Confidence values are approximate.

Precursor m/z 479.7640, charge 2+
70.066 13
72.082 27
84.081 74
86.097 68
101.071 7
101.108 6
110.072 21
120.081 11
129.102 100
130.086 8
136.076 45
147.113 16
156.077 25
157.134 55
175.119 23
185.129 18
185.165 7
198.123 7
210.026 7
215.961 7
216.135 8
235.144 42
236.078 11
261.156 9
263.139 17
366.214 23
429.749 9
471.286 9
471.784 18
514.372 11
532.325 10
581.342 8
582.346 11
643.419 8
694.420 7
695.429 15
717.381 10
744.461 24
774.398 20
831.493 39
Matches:
1. ALGAAAEVEK (65%)
2. something else (35%)
Fragment matches:
70.066 13 unassigned
72.082 27 Imm-V
84.081 74 Imm-K-NH3
86.097 68 Imm-L/I
101.071 7 unassigned
101.108 6 Imm-K
110.072 21 unassigned
120.081 11 unassigned
129.102 100 y1-H2O
130.086 8 y1-NH3
136.076 45 unassigned
147.113 16 y1
156.077 25 unassigned
157.134 55 a2
175.119 23 unassigned
185.129 18 b2
185.165 7 unassigned
198.123 7 unassigned
210.026 7 unassigned
215.961 7 unassigned
216.135 8 unassigned
235.144 42 unassigned
236.078 11 unassigned
261.156 9 unassigned
263.139 17 unassigned
366.214 23 b5-H2O
429.749 9 unassigned
471.286 9 unassigned
471.784 18 unassigned
514.372 11 unassigned
532.325 10 unassigned
581.342 8 unassigned
582.346 11 unassigned
643.419 8 unassigned
694.420 7 unassigned
695.429 15 unassigned
717.381 10 y7
744.461 24 unassigned
774.398 20 y8
831.493 39 unassigned

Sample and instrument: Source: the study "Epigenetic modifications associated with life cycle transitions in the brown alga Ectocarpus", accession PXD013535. Biological source: Ectocarpus siliculosus. Experimental condition: strain: Ec32; material: histones from isolated nuclei; extract: acid-extracted histones, SDS-PAGE gel band, protease digest. The digesting enzyme was trypsin. Instrument and fragmentation method: Q Exactive HF-X, HCD.